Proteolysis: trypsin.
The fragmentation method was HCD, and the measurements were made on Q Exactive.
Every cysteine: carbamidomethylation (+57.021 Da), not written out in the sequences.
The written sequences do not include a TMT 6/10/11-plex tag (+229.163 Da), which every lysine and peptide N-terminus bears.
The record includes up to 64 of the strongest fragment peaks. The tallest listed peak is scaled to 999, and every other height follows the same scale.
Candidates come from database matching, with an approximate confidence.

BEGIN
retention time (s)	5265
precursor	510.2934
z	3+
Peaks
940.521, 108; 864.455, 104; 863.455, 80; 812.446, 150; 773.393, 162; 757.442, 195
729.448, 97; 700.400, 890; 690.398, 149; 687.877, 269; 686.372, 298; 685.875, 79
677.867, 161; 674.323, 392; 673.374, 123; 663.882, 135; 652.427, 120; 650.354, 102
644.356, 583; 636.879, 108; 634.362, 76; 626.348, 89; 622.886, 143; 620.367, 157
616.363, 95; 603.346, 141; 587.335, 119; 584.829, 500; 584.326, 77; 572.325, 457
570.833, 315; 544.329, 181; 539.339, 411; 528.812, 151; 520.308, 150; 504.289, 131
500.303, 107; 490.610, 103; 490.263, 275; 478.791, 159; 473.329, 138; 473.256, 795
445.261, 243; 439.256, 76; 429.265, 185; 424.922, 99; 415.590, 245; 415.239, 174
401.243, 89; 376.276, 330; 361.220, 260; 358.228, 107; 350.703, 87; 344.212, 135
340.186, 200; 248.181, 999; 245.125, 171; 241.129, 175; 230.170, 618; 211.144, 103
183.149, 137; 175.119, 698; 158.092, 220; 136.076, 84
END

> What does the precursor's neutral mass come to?
Neutral mass: 1527.858 Da; formula: (m/z − 1.00728) × 3.

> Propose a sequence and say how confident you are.
GGEVTRPLEVSR
Probability correct: 99%

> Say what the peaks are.
175.12 y1; 361.22 y3; 490.26 y4; 603.35 y5; 700.40 y6; 350.70 y6++; 528.81 y9++; 344.21 b2; 473.26 b3; 572.33 b4; 673.37 b5; 415.24 b6++; 520.31 b8++; 584.83 b9++; 634.36 b10++; 158.09 y1-NH3; 245.13 y2-NH3; 940.52 y8-NH3; 584.33 y10-H2O++; 812.45 b6-NH3; 445.26 a3; 544.33 a4; 504.29 precursor-H2O+++; 183.15 PL-CO internal; 211.14 PL internal; 340.19 PLE internal; 439.26 PLEV internal; 230.17 intact tag
Apparently also in the isolation window: QAASGLVGQENAR [z=3] - 429.27 b2; 500.30 b3; 587.34 b4; 644.36 b5; 674.32 y6; 757.44 b6; 773.39 y7